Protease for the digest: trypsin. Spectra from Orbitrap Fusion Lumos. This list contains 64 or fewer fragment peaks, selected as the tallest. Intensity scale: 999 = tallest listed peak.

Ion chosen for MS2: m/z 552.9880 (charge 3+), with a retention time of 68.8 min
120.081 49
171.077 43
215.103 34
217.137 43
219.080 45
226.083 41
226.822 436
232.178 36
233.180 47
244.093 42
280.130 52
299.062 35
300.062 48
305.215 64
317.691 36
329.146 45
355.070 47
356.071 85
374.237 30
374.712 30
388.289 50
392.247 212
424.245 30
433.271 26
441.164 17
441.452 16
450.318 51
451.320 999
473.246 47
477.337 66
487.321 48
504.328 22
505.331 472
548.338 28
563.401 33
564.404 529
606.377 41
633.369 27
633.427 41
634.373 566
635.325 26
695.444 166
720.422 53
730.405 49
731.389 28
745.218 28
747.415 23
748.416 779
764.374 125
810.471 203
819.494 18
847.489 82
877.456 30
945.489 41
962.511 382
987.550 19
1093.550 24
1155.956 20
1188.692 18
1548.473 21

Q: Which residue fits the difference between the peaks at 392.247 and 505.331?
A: The difference is 113.084, which corresponds to leucine or isoleucine (L/I), residue mass 113.084.

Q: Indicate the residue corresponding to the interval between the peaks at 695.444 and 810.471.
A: Subtraction gives 115.027, which matches the residue mass of aspartate (D) (115.027).

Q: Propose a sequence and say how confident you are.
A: [TMTpro]-SIENVDMLK[TMTpro]
Assignment confidence: 99%

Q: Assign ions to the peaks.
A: {"int(VD)": 215.103, "int(EN-18)": 226.083, "int(EN)": 244.093, "whole tag": 305.215, "int(NVD)": 329.146, "b1": 392.247, "y1": 451.320, "a2": 477.337, "b2-18": 487.321, "b2": 505.331, "y2": 564.404, "a3": 606.377, "b3": 634.373, "y3": 695.444, "a4": 720.422, "b4-18": 730.405, "b4-17": 731.389, "b4": 748.416, "y4": 810.471, "a5": 819.494, "b5": 847.489, "b6-17": 945.489, "b6": 962.511, "b7": 1093.550}

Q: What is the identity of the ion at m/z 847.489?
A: For m/z 847.489, the assignment is b5: the first 5 residues (SIENV), charge 1+.

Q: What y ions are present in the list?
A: y1, y2, y3 and y4.

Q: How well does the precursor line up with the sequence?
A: The m/z calculates to 552.9877, so the error is +0.5 ppm.